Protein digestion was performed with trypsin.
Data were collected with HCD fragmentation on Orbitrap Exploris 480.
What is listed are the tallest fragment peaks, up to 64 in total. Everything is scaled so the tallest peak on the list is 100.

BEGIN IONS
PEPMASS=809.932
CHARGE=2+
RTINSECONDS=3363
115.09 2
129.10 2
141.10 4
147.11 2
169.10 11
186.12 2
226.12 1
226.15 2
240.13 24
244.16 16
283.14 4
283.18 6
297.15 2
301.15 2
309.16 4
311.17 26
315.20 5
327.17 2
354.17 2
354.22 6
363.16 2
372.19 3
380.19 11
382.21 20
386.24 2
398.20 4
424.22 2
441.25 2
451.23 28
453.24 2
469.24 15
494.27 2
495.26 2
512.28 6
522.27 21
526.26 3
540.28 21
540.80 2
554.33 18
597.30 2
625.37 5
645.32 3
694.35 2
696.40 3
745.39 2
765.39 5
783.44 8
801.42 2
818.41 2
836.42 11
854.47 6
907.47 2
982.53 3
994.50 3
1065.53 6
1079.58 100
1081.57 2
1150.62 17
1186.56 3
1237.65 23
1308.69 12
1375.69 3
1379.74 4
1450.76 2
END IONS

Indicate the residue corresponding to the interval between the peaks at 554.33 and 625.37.
The gap comes to 71.04. The residue that fits is alanine (A), residue mass 71.04.

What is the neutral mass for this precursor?
The expression (m/z − 1.00728) × 2 evaluates to 1617.849 Da.

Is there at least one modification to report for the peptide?
No, there is none to report.

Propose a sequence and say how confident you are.
PAAAASAPQASAAPAAAPK - 0.99

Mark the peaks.
m/z 129.10: y1-H2O+
m/z 141.10: a2+
m/z 147.11: y1+
m/z 169.10: b2+
m/z 226.12: internal PQ
m/z 226.15: y2-H2O+
m/z 240.13: b3+
m/z 244.16: y2+
m/z 283.18: a4+
m/z 297.15: internal APQ
m/z 301.15: internal AAAS
m/z 311.17: b4+
m/z 315.20: y3+
m/z 327.17: internal ASAP
m/z 382.21: b5+
m/z 386.24: y4+
m/z 441.25: a6+
m/z 451.23: b6-H2O+
m/z 469.24: b6+
m/z 512.28: a7+
m/z 522.27: b7-H2O+
m/z 526.26: internal PQASAA
m/z 540.28: b7+
m/z 554.33: y6+
m/z 625.37: y7+
m/z 696.40: y8+
m/z 765.39: b9+
m/z 783.44: y9+
m/z 801.42: precursor-NH3++
m/z 818.41: b10-H2O+
m/z 836.42: b10+
m/z 854.47: y10+
m/z 982.53: y11+
m/z 994.50: b12+
m/z 1065.53: b13+
m/z 1079.58: y12+
m/z 1150.62: y13+
m/z 1237.65: y14+
m/z 1308.69: y15+
m/z 1375.69: b17+
m/z 1379.74: y16+
m/z 1450.76: y17+

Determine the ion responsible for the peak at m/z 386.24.
The peak at m/z 386.24 is assigned to y4+, which represents the last 4 residues (AAPK), charge 1+.

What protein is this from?
Acetyltransferase component of pyruvate dehydrogenase complex (pdhC, Q1MH32, Rhizobium johnstonii), residues 187 to 205.

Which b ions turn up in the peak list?
b2, b3, b4, b5, b6, b7, b9, b10, b12, b13 and b17.